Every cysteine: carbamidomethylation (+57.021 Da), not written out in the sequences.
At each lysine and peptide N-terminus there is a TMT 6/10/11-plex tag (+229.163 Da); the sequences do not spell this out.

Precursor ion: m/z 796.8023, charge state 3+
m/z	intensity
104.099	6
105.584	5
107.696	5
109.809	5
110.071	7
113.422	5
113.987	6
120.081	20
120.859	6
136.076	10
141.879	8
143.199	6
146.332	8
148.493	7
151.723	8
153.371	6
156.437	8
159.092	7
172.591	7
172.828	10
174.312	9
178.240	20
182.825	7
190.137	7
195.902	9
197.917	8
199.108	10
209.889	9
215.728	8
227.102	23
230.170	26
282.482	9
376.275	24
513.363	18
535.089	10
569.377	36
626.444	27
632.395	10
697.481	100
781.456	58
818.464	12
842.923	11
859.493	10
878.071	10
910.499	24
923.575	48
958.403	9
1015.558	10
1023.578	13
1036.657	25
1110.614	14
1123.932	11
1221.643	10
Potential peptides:
- ALVLAPELLESLEPDLPALR - 0.99
Modified residues: only the fixed ones
Calculated mass: 2387.3879 Da
Explained intensity: 55%
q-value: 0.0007
Protein match: long-chain-fatty-acid--CoA ligase (SLC27A3, A0ABI7WR26)
Residues: 187-206
Measured neutral mass: 2387.385 Da
Residues the ladder does not order: A1-V3, P6-E7, L9-E10, P14-D15, L16-R20
What each peak is: b5 (697.481), y7 (781.456), b7 (923.575), y5 (569.377), b4 (626.444), whole tag (230.170), b8 (1036.657), y8 (910.499), internal-PE (227.102), b3 (513.363), y10 (1110.614), y9 (1023.578), y11-18 (1221.643), internal-PE-28 (199.108)

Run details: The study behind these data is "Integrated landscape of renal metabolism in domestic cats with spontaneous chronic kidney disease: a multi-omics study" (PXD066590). The sample derives from Felis catus. Sample conditions: material: kidney medulla. Protease used: trypsin. Data were collected on Orbitrap Fusion Lumos.